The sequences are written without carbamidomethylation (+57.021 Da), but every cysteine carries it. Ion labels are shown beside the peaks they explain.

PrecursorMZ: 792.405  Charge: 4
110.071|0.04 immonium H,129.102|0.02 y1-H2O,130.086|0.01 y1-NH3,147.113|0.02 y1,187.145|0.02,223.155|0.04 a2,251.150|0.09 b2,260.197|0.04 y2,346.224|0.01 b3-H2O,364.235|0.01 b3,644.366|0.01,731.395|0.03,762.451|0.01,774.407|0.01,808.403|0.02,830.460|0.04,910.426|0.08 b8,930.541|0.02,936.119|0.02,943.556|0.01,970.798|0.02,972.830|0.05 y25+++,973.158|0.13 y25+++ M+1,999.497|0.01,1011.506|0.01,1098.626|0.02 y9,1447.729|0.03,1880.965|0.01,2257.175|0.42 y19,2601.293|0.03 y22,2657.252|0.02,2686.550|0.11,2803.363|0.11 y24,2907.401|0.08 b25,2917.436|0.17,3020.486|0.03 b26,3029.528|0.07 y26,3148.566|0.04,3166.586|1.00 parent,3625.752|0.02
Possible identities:
1. HLLSDQTDPFNRSPLTMDQIRPNTELK, high
Modified residues: none | Molecular formula: C136H220N40O45S | Monoisotopic mass: 3165.5877 Da | Order not fixed by the main ion series: S4-D5, Q6-D8, P9-D18, Q19-E25

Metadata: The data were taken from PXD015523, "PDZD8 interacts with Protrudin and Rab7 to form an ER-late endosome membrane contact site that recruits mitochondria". The sample was obtained from Homo sapiens. Conditions of this sample: strain: HCT116; material: cells; treatment: DSP crosslinking; extract: immunoprecipitation, on-bead tryptic digest. Cleaved with trypsin. The instrument used was Q Exactive Plus. Fragment peaks have been charge-reduced to 1+ wherever their charge could be determined.